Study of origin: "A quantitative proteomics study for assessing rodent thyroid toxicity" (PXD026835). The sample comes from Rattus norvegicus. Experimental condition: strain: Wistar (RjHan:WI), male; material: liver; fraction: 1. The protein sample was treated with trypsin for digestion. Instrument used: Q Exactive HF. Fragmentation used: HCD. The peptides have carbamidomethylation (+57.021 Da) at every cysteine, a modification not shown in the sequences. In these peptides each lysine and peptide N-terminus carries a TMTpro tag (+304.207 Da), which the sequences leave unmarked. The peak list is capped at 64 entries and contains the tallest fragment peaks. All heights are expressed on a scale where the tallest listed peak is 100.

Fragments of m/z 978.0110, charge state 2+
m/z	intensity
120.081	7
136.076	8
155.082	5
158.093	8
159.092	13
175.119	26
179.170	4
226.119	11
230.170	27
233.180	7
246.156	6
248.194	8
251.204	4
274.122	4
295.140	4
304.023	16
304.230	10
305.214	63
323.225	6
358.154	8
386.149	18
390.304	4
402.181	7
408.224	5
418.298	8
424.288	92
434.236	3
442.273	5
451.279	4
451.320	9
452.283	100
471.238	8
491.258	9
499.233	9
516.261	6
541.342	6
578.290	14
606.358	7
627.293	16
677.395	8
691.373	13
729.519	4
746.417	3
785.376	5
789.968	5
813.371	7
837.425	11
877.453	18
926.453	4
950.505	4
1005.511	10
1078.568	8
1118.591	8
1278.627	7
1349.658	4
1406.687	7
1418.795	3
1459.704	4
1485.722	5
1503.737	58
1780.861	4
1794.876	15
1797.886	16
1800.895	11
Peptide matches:
1. FPGACLQWLSGSTAR (99%)
Formula: C81[13C]7H136N22[15N]2O24S
Monoisotopic mass: 1954.0056 Da
Mass error: +1.0 ppm
Share of listed intensity explained: 71%
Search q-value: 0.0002
Assigned peaks: 452.283 (b1), 424.288 (a1), 305.214 (cleaved tag), 1503.737 (y14), 175.119 (y1), 386.149 (internal-PGAC), 877.453 (y8), 627.293 (internal-PGACLQ), 578.290 (y6), 159.092 (immonium W), 691.373 (y7), 226.119 (internal-PGA), 837.425 (b5), 1005.511 (y9), 499.233 (internal-PGACL), 491.258 (y5), 1078.568 (b7), 1118.591 (y10), 677.395 (b4), 158.093 (y1-NH3), 1406.687 (y13), 1278.627 (y11), 120.081 (immonium F), 402.181 (internal-CLQ), 606.358 (b3), 246.156 (y2), 155.082 (internal-PG), 1485.722 (y14-H2O), 1349.658 (y12), 274.122 (internal-CL), 950.505 (b6), 434.236 (y4)